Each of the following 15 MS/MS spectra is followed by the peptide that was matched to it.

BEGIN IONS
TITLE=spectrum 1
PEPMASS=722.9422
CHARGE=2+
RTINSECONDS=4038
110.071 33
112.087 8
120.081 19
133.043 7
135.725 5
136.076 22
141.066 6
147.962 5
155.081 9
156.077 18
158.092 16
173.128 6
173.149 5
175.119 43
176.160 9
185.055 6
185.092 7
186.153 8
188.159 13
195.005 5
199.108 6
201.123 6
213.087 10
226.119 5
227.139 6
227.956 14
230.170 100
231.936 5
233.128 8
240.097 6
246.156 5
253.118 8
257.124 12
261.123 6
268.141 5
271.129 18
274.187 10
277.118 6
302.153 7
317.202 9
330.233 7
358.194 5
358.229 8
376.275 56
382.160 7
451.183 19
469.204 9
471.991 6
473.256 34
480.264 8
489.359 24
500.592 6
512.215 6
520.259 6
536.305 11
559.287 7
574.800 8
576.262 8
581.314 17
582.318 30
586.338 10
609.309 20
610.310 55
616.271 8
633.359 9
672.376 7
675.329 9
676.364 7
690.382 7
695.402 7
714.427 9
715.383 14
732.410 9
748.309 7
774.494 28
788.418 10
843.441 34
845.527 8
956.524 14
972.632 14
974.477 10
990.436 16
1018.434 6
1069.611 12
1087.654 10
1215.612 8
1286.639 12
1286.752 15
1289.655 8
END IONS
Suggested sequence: (tmt)-QDIEQILK(tmt)
Probability: 99%
PTMs: a TMT 6/10/11-plex tag on the N-terminus and a TMT 6/10/11-plex tag on K8
Intensity explained: 30%
Species: Drosophila melanogaster
Explained peaks: whole tag 230.170 | a1 330.233 | b1 358.229 | y1 376.275 | b2 473.256 | y2 489.359 | b3 586.338 | precursor-NH3(2+) 714.427 | b4 715.383 | b5 843.441 | b6 956.524 | y6 972.632 | b7 1069.611 | y7 1087.654

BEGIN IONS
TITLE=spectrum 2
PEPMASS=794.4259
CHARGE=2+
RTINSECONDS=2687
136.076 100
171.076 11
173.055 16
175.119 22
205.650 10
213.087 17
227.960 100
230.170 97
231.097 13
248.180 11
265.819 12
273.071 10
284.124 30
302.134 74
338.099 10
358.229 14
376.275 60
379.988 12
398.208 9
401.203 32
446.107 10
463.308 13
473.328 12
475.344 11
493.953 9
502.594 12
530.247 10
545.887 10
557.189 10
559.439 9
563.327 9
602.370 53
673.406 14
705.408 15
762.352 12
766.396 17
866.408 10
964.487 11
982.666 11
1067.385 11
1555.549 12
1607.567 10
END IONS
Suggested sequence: (ac)-STAVEVANTAPEK(tmt)
Probability: 99%
PTMs: acetylation on the N-terminus and a TMT 6/10/11-plex tag on K13
Intensity explained: 42%
Species: Drosophila melanogaster
Explained peaks: b2-H2O 213.087 | whole tag 230.170 | b2 231.097 | b3-H2O 284.124 | b3 302.134 | y1 376.275 | b4 401.203 | b5 530.247 | y3 602.370 | y4 673.406

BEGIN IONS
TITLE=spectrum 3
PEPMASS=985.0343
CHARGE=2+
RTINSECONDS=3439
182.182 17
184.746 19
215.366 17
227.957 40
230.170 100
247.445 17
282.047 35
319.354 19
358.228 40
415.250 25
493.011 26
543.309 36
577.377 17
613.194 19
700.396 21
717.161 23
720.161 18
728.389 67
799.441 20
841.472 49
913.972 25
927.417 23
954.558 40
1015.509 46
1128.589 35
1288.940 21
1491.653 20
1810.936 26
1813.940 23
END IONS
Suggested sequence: (tmt)-QGQGQIITC(cam)SGSFK(tmt)
Probability: 90%
PTMs: a TMT 6/10/11-plex tag on the N-terminus, carbamidomethylation on C9 and a TMT 6/10/11-plex tag on K14
Intensity explained: 52%
Species: Drosophila melanogaster
Explained peaks: whole tag 230.170 | b1 358.228 | b2 415.250 | b3 543.309 | a5 700.396 | b5 728.389 | b6 841.472 | b7 954.558 | y7 1015.509 | y8 1128.589

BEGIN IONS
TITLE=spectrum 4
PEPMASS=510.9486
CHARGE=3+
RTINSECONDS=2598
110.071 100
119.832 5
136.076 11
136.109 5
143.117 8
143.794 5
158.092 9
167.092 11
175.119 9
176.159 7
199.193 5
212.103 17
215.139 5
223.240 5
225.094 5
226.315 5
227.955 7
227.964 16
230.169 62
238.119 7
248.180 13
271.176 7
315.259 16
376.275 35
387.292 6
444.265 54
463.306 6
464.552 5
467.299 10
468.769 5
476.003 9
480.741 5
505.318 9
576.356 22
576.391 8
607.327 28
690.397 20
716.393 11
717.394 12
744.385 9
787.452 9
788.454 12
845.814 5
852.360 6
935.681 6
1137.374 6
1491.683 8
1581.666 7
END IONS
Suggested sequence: (tmt)-VDYHPNAEK(tmt)
Probability: 99%
PTMs: a TMT 6/10/11-plex tag on the N-terminus and a TMT 6/10/11-plex tag on K9
Intensity explained: 59%
Explained peaks: H immonium 110.071 | Y immonium 136.076 | int. PN 212.103 | whole tag 230.169 | y1 376.275 | b2 444.265 | y2 505.318 | y3 576.356 | b3 607.327 | y4 690.397 | a4 716.393 | b4 744.385 | y5 787.452

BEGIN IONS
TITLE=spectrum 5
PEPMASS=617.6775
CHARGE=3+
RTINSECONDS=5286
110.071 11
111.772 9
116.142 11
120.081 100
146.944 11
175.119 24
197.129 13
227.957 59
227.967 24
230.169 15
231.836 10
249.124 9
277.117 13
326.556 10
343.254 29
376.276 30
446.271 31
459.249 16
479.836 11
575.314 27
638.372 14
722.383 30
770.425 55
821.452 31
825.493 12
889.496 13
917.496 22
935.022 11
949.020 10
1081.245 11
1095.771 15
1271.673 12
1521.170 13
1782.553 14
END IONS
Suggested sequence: (tmt)-IPESNFLVFEATVR
Probability: 99%
PTMs: a TMT 6/10/11-plex tag on the N-terminus
Intensity explained: 57%
Species: Drosophila melanogaster
Explained peaks: F immonium 120.081 | y1 175.119 | whole tag 230.169 | int. FE-CO 249.124 | int. FE 277.117 | b1 343.254 | y4 446.271 | y5 575.314 | b4-H2O 638.372 | y6 722.383 | b5 770.425 | y7 821.452 | a6 889.496 | b6 917.496

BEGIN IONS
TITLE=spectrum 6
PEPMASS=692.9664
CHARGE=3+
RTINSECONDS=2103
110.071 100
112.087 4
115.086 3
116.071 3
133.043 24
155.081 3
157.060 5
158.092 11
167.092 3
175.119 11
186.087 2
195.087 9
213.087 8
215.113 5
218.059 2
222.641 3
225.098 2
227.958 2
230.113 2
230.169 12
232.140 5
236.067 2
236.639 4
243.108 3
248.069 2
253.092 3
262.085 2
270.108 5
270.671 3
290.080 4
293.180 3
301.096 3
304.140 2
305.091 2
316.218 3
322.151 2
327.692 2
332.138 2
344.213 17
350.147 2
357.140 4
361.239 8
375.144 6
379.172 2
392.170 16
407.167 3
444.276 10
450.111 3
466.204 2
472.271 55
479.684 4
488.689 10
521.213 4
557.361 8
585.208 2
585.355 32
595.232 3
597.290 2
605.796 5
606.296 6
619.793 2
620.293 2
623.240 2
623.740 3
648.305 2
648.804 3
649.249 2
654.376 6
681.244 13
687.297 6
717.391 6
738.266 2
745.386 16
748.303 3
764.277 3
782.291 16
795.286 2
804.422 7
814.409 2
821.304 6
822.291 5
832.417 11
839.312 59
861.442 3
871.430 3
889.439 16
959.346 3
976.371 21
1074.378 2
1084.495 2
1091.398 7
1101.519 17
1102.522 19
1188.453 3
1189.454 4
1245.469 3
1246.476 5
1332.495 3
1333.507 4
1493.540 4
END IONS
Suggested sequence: (tmt)-NQLC(cam)SGPDHGTC(cam)EC(cam)GR
Probability: 99%
PTMs: a TMT 6/10/11-plex tag on the N-terminus, carbamidomethylation on C4, carbamidomethylation on C12 and carbamidomethylation on C14
Intensity explained: 87%
Explained peaks: H immonium 110.071 | R-NH3 immonium 112.087 | C(cam) immonium 133.043 | int. GP 155.081 | y1-NH3 158.092 | int. HG-CO 167.092 | y1 175.119 | int. HG 195.087 | int. PD 213.087 | y2-NH3 215.113 | int. C(cam)G 218.059 | int. DH-CO 225.098 | whole tag 230.169 | y2 232.140 | int. C(cam)S 248.069 | int. DH 253.092 | int. TC(cam) 262.085 | int. GPD 270.108 | int. C(cam)E 290.080 | int. C(cam)SG 305.091 | a1 316.218 | b1 344.213 | int. PDH 350.147 | int. SGPD 357.140 | y3-NH3 375.144 | y3 392.170 | int. GPDH 407.167 | a2 444.276 | int. C(cam)EC(cam) 450.111 | b2 472.271 | y8-H2O(2+) 479.684 | y8(2+) 488.689 | y4 521.213 | a3 557.361 | b3 585.355 | b9(2+) 619.793 | b9(2+) 13C 620.293 | y11(2+) 623.240 | y11(2+) 13C 623.740 | b10(2+) 648.305 | b10(2+) 13C 648.804 | y5 681.244 | precursor-NH3(3+) 687.297 | a4 717.391 | b4 745.386 | y6-H2O 764.277 | y6 782.291 | a5 804.422 | b5-H2O 814.409 | y7-H2O 821.304 | y7-NH3 822.291 | b5 832.417 | y7 839.312 | a6 861.442 | b6-H2O 871.430 | b6 889.439 | y8-NH3 959.346 | y8 976.371 | y9-NH3 1074.378 | b8-NH3 1084.495 | y9 1091.398 | b8 1101.519 | b8 13C 1102.522 | y10 1188.453 | y10 13C 1189.454 | y11 1245.469 | y12 1332.495 | y12 13C 1333.507

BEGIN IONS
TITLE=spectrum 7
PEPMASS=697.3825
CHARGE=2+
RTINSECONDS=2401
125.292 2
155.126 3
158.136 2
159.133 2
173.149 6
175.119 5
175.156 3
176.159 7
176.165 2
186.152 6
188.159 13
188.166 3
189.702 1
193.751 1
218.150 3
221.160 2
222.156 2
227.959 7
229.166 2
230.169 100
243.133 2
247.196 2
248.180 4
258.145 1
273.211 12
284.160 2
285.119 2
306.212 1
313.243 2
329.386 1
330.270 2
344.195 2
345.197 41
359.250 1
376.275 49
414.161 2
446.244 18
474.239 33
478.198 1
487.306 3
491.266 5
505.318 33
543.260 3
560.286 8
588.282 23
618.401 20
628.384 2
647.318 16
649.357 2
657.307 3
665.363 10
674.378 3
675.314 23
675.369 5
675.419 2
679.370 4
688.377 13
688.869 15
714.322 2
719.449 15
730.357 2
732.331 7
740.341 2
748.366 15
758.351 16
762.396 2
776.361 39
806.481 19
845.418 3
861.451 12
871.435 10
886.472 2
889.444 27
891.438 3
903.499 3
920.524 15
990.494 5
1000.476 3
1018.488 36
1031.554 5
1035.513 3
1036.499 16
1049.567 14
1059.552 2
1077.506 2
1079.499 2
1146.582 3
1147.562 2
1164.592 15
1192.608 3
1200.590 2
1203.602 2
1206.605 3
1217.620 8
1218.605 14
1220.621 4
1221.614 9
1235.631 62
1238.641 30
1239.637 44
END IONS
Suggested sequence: (tmt)-DENSTLEK(tmt)
Probability: 99%
PTMs: a TMT 6/10/11-plex tag on the N-terminus and a TMT 6/10/11-plex tag on K8
Intensity explained: 62%
Species: Drosophila melanogaster
Explained peaks: whole tag 230.169 | int. LE 243.133 | b1 345.197 | y1-NH3 359.250 | y1 376.275 | a2 446.244 | b2 474.239 | y2-H2O 487.306 | y2 505.318 | a3 560.286 | b3 588.282 | y3 618.401 | a4 647.318 | b4-H2O 657.307 | b4 675.314 | precursor-H2O(2+) 688.377 | precursor-NH3(2+) 688.869 | y4 719.449 | a5 748.366 | b5-H2O 758.351 | b5 776.361 | y5 806.481 | a6 861.451 | b6-H2O 871.435 | b6 889.444 | y6-NH3 903.499 | y6 920.524 | a7 990.494 | b7-H2O 1000.476 | b7 1018.488 | y7-H2O 1031.554 | y7 1049.567

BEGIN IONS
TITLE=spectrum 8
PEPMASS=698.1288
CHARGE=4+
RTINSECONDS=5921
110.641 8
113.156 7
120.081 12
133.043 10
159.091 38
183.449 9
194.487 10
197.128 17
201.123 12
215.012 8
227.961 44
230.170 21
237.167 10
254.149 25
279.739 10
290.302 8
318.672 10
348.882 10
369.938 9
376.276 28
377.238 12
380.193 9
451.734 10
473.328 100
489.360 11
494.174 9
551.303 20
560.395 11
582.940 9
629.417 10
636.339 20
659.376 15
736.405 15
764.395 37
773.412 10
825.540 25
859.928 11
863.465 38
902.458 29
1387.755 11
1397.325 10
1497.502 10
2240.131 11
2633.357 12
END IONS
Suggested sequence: (tmt)-FVC(cam)QVWDSAADITEIPVGVPK(tmt)
Probability: 90%
PTMs: a TMT 6/10/11-plex tag on the N-terminus, carbamidomethylation on C3 and a TMT 6/10/11-plex tag on K21
Intensity explained: 55%
Species: Drosophila melanogaster
Explained peaks: F immonium 120.081 | C(cam) immonium 133.043 | W immonium 159.091 | int. PV 197.128 | whole tag 230.170 | y2(2+) 237.167 | int. PVG 254.149 | y1 376.276 | b1 377.238 | y2 473.328 | y4 629.417 | b3 636.339 | a4 736.405 | b4 764.395 | y6 825.540 | b5 863.465

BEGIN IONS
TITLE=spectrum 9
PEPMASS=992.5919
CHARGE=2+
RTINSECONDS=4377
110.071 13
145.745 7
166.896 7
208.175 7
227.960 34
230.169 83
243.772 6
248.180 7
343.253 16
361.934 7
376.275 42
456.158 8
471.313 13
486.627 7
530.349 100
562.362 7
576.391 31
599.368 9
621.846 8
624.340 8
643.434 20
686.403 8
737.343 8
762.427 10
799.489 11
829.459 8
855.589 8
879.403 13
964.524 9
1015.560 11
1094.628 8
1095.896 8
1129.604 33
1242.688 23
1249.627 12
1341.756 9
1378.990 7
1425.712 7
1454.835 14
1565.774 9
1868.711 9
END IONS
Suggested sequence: (tmt)-IQQSLSENLVIPGK(tmt)
Probability: 99%
PTMs: a TMT 6/10/11-plex tag on the N-terminus and a TMT 6/10/11-plex tag on K14
Intensity explained: 60%
Species: Drosophila melanogaster
Explained peaks: whole tag 230.169 | b1 343.253 | y1 376.275 | b2 471.313 | y3 530.349 | b3 599.368 | y4 643.434 | b4 686.403 | b5 799.489 | y6 855.589 | b7 1015.560 | b8 1129.604 | b9 1242.688 | b10 1341.756 | b11 1454.835

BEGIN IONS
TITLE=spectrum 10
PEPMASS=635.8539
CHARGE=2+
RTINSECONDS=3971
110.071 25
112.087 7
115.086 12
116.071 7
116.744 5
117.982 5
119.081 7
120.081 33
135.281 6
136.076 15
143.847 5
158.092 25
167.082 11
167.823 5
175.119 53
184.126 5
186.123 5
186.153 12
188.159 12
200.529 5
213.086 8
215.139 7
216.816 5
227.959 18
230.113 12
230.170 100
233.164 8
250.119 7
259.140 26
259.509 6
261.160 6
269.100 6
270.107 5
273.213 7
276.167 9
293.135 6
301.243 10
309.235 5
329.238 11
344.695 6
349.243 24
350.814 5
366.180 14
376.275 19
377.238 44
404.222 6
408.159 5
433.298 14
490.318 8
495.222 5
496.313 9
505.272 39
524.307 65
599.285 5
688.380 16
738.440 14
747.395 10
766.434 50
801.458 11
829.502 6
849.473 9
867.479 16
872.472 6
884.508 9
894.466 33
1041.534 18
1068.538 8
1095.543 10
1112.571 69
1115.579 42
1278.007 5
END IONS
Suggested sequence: (tmt)-FFIETQTR
Probability: 99%
PTMs: a TMT 6/10/11-plex tag on the N-terminus
Intensity explained: 53%
Species: Drosophila melanogaster
Explained peaks: R-NH3 immonium 112.087 | F immonium 120.081 | y1-NH3 158.092 | y1 175.119 | int. TQ 230.113 | whole tag 230.170 | int. FI-CO 233.164 | y2-NH3 259.140 | int. FI 261.160 | y2 276.167 | a1 349.243 | b1 377.238 | y3 404.222 | a2 496.313 | y4 505.272 | b2 524.307 | a4 738.440 | y6 747.395 | b4 766.434 | b5-H2O 849.473 | b5 867.479 | y7 894.466

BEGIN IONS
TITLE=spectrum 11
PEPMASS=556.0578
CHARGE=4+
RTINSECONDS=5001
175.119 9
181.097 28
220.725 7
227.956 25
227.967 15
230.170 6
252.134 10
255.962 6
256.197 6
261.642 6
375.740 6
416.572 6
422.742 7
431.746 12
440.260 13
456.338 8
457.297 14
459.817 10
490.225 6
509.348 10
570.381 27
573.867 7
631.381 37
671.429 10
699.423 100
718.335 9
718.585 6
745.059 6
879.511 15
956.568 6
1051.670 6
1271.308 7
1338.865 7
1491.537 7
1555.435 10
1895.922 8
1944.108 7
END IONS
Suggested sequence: (tmt)-K(tmt)LAFVEDELEVAEDR
Probability: 99%
PTMs: a TMT 6/10/11-plex tag on the N-terminus and a TMT 6/10/11-plex tag on K1
Intensity explained: 19%
Species: Drosophila melanogaster
Explained peaks: y1 175.119 | whole tag 230.170 | b4(2+) 459.817 | y4 490.225 | b5(2+) 509.348 | b6(2+) 573.867 | b7(2+) 631.381 | y6 718.335

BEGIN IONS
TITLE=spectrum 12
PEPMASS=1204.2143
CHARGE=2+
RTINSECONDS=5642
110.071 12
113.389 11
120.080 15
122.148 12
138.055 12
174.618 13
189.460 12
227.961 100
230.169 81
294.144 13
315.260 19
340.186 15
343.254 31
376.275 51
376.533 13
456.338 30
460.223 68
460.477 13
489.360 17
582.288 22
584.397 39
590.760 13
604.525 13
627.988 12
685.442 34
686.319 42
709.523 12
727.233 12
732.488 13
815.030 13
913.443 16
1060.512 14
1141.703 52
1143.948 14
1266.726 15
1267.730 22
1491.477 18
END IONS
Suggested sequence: (tmt)-LLQTPLAQGDPELAELIK(tmt)
Probability: 90%
PTMs: a TMT 6/10/11-plex tag on the N-terminus and a TMT 6/10/11-plex tag on K18
Intensity explained: 47%
Species: Drosophila melanogaster
Explained peaks: whole tag 230.169 | a1 315.260 | int. PEL 340.186 | b1 343.254 | y1 376.275 | b2 456.338 | y2 489.360 | int. PLAQGD 582.288 | b3 584.397 | b4 685.442 | y8 1141.703 | b10 1266.726 | b10 13C 1267.730

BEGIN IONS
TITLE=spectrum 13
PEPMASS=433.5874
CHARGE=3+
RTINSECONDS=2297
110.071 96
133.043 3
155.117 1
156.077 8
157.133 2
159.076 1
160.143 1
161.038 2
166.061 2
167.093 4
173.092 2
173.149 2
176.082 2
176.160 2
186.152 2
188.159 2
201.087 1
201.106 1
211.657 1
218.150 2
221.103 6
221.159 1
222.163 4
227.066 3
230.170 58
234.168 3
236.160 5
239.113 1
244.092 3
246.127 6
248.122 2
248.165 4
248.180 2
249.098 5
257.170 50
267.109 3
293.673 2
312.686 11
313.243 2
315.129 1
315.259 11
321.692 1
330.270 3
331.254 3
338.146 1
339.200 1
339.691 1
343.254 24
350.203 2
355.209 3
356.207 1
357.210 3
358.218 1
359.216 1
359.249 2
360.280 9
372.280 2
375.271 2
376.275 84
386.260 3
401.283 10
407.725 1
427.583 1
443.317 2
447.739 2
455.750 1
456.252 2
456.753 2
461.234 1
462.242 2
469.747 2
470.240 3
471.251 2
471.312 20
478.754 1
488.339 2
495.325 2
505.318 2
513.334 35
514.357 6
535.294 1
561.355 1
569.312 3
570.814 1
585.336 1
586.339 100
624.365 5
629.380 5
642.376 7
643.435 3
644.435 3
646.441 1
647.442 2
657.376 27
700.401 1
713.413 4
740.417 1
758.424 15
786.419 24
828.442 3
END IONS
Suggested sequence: (tmt)-IQDAEHK(tmt)
Probability: 99%
PTMs: a TMT 6/10/11-plex tag on the N-terminus and a TMT 6/10/11-plex tag on K7
Intensity explained: 79%
Species: Drosophila melanogaster
Explained peaks: H immonium 110.071 | int. AE-CO 173.092 | int. AE 201.087 | whole tag 230.170 | int. EH-CO 239.113 | int. QD 244.092 | int. EH-H2O 249.098 | y2(2+) 257.170 | int. EH 267.109 | y3-H2O(2+) 312.686 | int. QDA 315.129 | a1 315.259 | y3(2+) 321.692 | int. AEH 338.146 | b1 343.254 | y4(2+) 357.210 | y1-NH3 359.249 | y1 376.275 | precursor-H2O(3+) 427.583 | a2 443.317 | b6(2+) 462.242 | y6-H2O(2+) 469.747 | y6-NH3(2+) 470.240 | b2 471.312 | y6(2+) 478.754 | y2-H2O 495.325 | y2 513.334 | b3-NH3 569.312 | b3 586.339 | y3-H2O 624.365 | a4 629.380 | y3 642.376 | b4 657.376 | y4 713.413 | a5 758.424 | b5 786.419 | y5 828.442

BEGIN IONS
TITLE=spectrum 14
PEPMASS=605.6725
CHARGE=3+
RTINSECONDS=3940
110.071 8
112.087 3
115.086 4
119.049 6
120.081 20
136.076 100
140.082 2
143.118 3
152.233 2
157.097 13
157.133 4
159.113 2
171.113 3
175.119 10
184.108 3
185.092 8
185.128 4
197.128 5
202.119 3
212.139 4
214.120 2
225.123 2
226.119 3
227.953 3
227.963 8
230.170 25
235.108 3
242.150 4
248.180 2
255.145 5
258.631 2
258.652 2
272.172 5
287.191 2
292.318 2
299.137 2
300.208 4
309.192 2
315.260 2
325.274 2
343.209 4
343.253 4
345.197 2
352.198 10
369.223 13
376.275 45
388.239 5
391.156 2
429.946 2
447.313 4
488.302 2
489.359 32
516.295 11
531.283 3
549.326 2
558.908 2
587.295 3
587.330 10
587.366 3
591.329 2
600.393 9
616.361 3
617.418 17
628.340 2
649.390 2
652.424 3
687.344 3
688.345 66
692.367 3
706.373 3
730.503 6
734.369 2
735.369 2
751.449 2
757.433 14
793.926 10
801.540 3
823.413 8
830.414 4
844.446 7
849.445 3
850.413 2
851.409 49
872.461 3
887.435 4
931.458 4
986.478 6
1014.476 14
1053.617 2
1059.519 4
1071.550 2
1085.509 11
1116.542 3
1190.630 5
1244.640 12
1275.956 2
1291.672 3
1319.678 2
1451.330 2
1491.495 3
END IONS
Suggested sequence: (tmt)-GTQGDYYALQLK(tmt)
Probability: 99%
PTMs: a TMT 6/10/11-plex tag on the N-terminus and a TMT 6/10/11-plex tag on K12
Intensity explained: 57%
Explained peaks: Y immonium 136.076 | int. AL-CO 157.133 | int. AL 185.128 | whole tag 230.170 | int. YA 235.108 | int. LQ 242.150 | b1 287.191 | y1 376.275 | b2 388.239 | a3 488.302 | y2 489.359 | b3 516.295 | y3-NH3 600.393 | y3 617.418 | b5 688.345 | y4 730.503 | y5 801.540 | a6 823.413 | b6 851.409 | a7 986.478 | b7 1014.476 | b8 1085.509

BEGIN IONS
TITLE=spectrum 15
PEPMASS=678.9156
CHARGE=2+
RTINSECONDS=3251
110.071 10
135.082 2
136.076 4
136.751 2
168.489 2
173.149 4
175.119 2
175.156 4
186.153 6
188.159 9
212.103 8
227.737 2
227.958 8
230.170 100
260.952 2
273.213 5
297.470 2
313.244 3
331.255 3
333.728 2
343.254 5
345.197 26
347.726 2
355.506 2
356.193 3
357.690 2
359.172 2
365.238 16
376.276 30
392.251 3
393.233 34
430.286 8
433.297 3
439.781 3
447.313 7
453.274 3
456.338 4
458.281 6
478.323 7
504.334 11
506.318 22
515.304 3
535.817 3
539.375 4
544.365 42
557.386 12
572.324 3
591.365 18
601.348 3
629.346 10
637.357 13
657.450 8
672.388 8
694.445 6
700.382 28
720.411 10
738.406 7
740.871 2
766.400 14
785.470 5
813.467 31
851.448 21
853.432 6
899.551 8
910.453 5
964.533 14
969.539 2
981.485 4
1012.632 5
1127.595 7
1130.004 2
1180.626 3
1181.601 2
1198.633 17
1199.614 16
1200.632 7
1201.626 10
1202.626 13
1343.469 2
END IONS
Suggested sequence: (tmt)-DIGGGALPAK(tmt)
Probability: 99%
PTMs: a TMT 6/10/11-plex tag on the N-terminus and a TMT 6/10/11-plex tag on K10
Intensity explained: 44%
Species: Drosophila melanogaster
Explained peaks: whole tag 230.170 | b1 345.197 | y1 376.276 | a2 430.286 | y2 447.313 | b2 458.281 | b3 515.304 | y3 544.365 | b4 572.324 | a5 601.348 | b5 629.346 | y4 657.450 | a6 672.388 | b6 700.382 | a7 785.470 | b7 813.467 | y8 899.551 | y9 1012.632

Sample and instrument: Species of origin: Drosophila melanogaster. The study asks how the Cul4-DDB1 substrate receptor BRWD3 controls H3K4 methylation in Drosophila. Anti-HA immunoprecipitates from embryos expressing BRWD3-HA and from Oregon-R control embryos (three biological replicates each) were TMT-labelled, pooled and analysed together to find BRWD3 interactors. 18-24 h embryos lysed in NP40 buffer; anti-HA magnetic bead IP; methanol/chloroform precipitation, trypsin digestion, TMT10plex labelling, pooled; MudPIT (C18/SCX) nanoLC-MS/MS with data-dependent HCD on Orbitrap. Recorded for this sample: material: embryos; time: 18-24 h after egg laying; extract: anti-HA immunoprecipitation; mixed conditions: BRWD3-HA IP and Oregon-R control IP, 3 replicates each. Proteins were proteolysed with trypsin. Setup: Orbitrap Fusion, HCD.